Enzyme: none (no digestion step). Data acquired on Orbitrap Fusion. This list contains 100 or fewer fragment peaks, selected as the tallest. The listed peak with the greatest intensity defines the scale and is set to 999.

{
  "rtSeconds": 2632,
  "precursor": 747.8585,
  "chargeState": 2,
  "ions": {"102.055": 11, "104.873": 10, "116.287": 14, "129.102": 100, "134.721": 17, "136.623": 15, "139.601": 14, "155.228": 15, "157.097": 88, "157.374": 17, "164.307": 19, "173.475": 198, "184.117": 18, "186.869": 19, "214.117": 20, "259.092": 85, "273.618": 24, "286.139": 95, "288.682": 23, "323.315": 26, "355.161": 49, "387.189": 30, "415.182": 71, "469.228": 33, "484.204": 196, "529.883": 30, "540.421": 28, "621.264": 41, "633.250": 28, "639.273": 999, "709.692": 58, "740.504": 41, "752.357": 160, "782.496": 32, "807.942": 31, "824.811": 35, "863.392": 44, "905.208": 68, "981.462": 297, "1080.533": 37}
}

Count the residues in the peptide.
The peptide has 13 residues.

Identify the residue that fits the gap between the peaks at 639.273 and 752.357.
The gap comes to 113.084. The residue that fits is leucine or isoleucine (L/I), residue mass 113.084.

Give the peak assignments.
102.055 (imm. E); 129.102 (a2); 157.097 (b2); 259.092 (internal EE); 286.139 (b3); 355.161 (internal PQE); 387.189 (a4); 415.182 (b4); 484.204 (internal PQEE); 621.264 (y5-18); 639.273 (y5); 752.357 (y6); 863.392 (y7-17); 981.462 (y8); 1080.533 (y9)

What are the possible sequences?
GVEEVTQIPQEEH (very strong, 99%)

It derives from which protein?
Disintegrin and metalloproteinase domain-containing protein 10 (ADAM10, O14672), residues 189 to 201.

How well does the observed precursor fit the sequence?
The m/z calculates to 747.8572, so the error is +1.8 ppm.

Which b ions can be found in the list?
b2, b3 and b4.

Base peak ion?
At m/z 639.273: y5, corresponding to the last 5 residues (PQEEH), charge 1+.